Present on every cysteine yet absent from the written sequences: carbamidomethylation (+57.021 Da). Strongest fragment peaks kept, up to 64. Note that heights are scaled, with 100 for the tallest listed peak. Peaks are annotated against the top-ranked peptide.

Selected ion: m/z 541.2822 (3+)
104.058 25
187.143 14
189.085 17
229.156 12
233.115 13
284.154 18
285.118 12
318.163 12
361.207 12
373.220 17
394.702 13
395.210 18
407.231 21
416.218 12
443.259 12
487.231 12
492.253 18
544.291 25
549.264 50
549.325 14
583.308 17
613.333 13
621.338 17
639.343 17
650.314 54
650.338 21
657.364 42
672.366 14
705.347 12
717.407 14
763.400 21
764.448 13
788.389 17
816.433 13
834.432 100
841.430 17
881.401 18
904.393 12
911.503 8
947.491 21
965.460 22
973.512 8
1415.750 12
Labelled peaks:
y8: 834.432
y6: 650.314
y5: 549.264
b7: 657.364
y7: 763.400
y4: 492.253
b2: 189.085
b7-H2O: 639.343
b8: 788.389
b9-H2O: 841.430
y8-H2O: 816.433
y3: 361.207
b5: 416.218
y14-H2O: 1415.750
Candidate: STIGGQIMALTGMVDK 0.99
PTMs: none
Error: +2.0 ppm
Cleavages seen: 9 of 15
Precursor neutral mass: 1620.825 Da
Stretches of unproven order: S1-T2, I3-G5, Q6-I7, V14-K16

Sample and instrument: Experimental condition: organism: Vespa mandarinia; material: venom sac (female wasp); extract: acetone-precipitated protein, SDS-PAGE in-gel tryptic digest. The proteins underwent trypsin digestion. Spectra from TripleTOF 5600+.